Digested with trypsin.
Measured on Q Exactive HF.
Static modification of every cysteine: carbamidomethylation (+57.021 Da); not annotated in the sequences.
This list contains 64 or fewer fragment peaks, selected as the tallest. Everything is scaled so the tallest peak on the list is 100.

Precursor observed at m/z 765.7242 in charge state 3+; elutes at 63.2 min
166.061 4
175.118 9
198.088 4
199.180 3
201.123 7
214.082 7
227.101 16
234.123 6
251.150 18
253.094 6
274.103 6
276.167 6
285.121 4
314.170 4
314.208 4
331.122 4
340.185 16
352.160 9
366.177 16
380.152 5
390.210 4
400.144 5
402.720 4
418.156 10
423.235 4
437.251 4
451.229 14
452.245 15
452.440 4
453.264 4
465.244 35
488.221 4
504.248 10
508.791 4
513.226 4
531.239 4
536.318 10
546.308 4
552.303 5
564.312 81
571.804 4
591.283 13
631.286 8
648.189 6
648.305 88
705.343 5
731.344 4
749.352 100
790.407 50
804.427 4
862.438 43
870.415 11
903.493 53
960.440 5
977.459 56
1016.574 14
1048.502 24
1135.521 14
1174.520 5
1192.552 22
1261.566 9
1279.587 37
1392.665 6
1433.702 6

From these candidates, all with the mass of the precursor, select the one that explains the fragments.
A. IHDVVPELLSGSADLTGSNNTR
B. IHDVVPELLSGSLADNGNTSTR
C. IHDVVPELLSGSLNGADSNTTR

Answer: A
Matching the b and y ions to the spectrum gives 25 for A, 18 for B and 17 for C.

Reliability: 99%
Fragment annotation: y1 175.12 | int(LS) 201.12 | int(PE) 227.10 | b2 251.15 | int(HD) 253.09 | int(SAD) 274.10 | y2 276.17 | int(DVV) 314.17 | int(LLS) 314.21 | int(GSAD) 331.12 | int(PEL) 340.19 | int(HDV) 352.16 | b3 366.18 | y3 390.21 | a4 437.25 | int(HDVV) 451.23 | b8(2+) 452.25 | b4 465.24 | y4 504.25 | b9(2+) 508.79 | a5 536.32 | b5-18 546.31 | b10(2+) 552.30 | b5 564.31 | b11-18(2+) 571.80 | y5 591.28 | y6-17 631.29 | y6 648.31 | y7-18 731.34 | y7 749.35 | b7 790.41 | y8 862.44 | b8 903.49 | y9-17 960.44 | y9 977.46 | b9 1016.57 | y10 1048.50 | y11 1135.52 | y12 1192.55 | y13-18 1261.57 | y13 1279.59 | y14 1392.67 | b14 1433.70